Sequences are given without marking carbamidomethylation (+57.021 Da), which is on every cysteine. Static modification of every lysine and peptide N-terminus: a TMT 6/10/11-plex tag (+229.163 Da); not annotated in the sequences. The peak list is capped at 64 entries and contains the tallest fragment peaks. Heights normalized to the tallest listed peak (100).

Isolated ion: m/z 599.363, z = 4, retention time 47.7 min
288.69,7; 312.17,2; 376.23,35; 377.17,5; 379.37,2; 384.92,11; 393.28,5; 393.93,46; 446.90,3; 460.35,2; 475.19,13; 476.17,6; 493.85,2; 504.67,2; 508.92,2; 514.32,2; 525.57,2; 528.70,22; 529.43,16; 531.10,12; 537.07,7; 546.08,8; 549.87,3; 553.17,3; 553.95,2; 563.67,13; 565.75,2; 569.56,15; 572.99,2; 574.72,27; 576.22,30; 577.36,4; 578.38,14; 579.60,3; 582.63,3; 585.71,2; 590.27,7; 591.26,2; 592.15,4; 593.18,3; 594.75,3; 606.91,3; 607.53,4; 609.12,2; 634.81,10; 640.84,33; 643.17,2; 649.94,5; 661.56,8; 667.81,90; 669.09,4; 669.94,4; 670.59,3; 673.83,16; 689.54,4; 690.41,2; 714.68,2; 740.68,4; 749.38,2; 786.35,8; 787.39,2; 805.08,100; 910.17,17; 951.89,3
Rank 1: GLNGQKPPGATEPITVK
Confidence: 99%
PTMs: only the fixed ones
Molecular formula: C99[13C]12H187N24[15N]3O30
Theoretical neutral mass: 2393.4251 Da
Explained intensity: 44%
Bonds covered: 5 of 16
Protein match: ELAV-like protein 2 (Elavl2, Q60899)
Taxon: Mus musculus
Measured neutral mass: 2393.423 Da
Order not fixed by the main ion series: G1-K6, P7-E12, P13-I14
Explained peaks:
288.69,7 (none); 312.17,2 (none); 376.23,35 (y1+); 377.17,5 (y1+ isotope); 379.37,2 (none); 384.92,11 (none); 393.28,5 (none); 393.93,46 (y5++); 446.90,3 (none); 460.35,2 (none); 475.19,13 (y2+); 476.17,6 (y2+ isotope); 493.85,2 (none); 504.67,2 (none); 508.92,2 (none); 514.32,2 (none); 525.57,2 (none); 528.70,22 (b6++); 529.43,16 (none); 531.10,12 (none); 537.07,7 (none); 546.08,8 (none); 549.87,3 (none); 553.17,3 (b4-H2O+); 553.95,2 (none); 563.67,13 (y9-H2O++); 565.75,2 (none); 569.56,15 (none); 572.99,2 (none); 574.72,27 (none); 576.22,30 (y3+); 577.36,4 (none); 578.38,14 (none); 579.60,3 (none); 582.63,3 (none); 585.71,2 (none); 590.27,7 (none); 591.26,2 (none); 592.15,4 (none); 593.18,3 (none); 594.75,3 (none); 606.91,3 (none); 607.53,4 (none); 609.12,2 (none); 634.81,10 (none); 640.84,33 (none); 643.17,2 (none); 649.94,5 (none); 661.56,8 (none); 667.81,90 (none); 669.09,4 (none); 669.94,4 (none); 670.59,3 (none); 673.83,16 (none); 689.54,4 (none); 690.41,2 (none); 714.68,2 (none); 740.68,4 (none); 749.38,2 (none); 786.35,8 (y5+); 787.39,2 (y5+ isotope); 805.08,100 (b12++); 910.17,17 (b14++); 951.89,3 (none)

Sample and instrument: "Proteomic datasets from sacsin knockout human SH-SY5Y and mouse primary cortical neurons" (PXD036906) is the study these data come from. Sample from Mus musculus. Digestion of the proteins employed trypsin. Ion dissociation was performed by CID. Fragment tolerance: 0.5 m/z.